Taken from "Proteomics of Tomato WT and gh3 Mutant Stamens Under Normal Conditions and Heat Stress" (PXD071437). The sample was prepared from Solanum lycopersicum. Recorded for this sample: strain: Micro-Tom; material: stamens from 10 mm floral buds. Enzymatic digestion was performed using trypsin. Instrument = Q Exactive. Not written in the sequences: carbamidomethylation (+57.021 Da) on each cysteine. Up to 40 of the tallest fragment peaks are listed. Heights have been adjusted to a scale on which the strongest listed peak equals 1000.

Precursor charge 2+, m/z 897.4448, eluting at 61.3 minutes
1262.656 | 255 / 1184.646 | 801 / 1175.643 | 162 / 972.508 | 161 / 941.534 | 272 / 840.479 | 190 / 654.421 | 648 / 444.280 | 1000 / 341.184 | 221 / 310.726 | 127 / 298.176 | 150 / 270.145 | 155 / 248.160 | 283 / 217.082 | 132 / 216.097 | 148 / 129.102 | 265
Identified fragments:
248.160 → y2 +TK
444.280 → y4 +PV
654.421 → y6 +PL
840.479 → y8 +GE
941.534 → y9 +T
1175.643 → y11 +SF
1262.656 → y12 +S
129.102 → y1-H2O
270.145 → b3-H2O
217.082 → int. ES
298.176 → int. PVT
Rank 1: STVDESSFTGEPLPVTK
Confidence in the match: 0.90
PTMs: none; Theoretical neutral mass: 1792.8731 Da; Mass error: +1.1 ppm; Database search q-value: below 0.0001; Source protein: P-type ATPase A domain-containing protein (A0A3Q7EQS6); Protein's organism: Solanum lycopersicum; Neutral mass: 1792.875 Da; Stretches of unproven order: S1-E5, S7-F8, G10-E11, P12-L13, P14-V15, T16-K17